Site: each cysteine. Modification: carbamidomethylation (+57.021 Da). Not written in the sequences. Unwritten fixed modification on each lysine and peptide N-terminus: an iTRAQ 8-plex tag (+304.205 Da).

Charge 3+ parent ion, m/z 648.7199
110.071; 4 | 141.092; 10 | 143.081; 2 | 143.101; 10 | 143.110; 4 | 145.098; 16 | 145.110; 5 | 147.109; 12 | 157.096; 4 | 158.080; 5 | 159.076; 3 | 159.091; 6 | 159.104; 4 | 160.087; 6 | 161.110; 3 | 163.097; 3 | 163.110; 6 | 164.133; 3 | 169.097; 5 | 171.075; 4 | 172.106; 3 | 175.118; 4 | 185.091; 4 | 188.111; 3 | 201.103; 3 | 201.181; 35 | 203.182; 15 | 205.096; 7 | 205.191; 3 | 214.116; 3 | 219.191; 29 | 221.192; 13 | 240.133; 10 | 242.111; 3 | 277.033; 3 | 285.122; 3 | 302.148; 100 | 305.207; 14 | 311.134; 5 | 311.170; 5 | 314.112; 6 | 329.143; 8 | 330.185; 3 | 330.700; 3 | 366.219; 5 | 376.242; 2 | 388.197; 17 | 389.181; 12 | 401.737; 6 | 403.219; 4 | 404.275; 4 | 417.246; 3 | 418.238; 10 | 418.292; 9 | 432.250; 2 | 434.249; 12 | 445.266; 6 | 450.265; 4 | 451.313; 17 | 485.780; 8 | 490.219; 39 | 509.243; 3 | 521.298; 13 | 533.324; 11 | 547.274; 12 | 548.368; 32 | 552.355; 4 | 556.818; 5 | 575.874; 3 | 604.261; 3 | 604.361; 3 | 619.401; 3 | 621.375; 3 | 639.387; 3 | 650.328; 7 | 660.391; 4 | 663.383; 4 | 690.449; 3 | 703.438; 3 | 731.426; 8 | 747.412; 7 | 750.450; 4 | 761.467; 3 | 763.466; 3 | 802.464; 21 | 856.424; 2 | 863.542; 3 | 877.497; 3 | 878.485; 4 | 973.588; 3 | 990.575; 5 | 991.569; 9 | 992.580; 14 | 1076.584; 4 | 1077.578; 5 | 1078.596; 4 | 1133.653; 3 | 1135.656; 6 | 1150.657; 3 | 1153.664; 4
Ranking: {"AAAAAAAPAAAAAAAPK": "90%"}
Molecular formula: C72[13C]14H146N24[15N]2O24; Theoretical neutral mass: 1943.1414 Da; Error: -1.8 ppm; Intensity explained: 13%; Taxon: Penaeus vannamei; Neutral mass: 1943.138 Da; Peptide ends: one end was not made by the enzyme; Residues whose order the peaks leave open: P8-A12
Assignments: 305.21: whole tag, 376.24: b1, 451.31: y1, 548.37: y2, 619.40: y3, 660.39: b5, 731.43: b6, 761.47: y5, 802.46: b7

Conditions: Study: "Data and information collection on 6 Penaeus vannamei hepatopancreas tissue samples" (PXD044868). Origin (species): Penaeus vannamei. Conditions of this sample: material: hepatopancreas; treatment: white spot syndrome virus infection; time: 12 h post infection. The protease used was trypsin. The mass spectrometer used for acquisition was Q Exactive HF.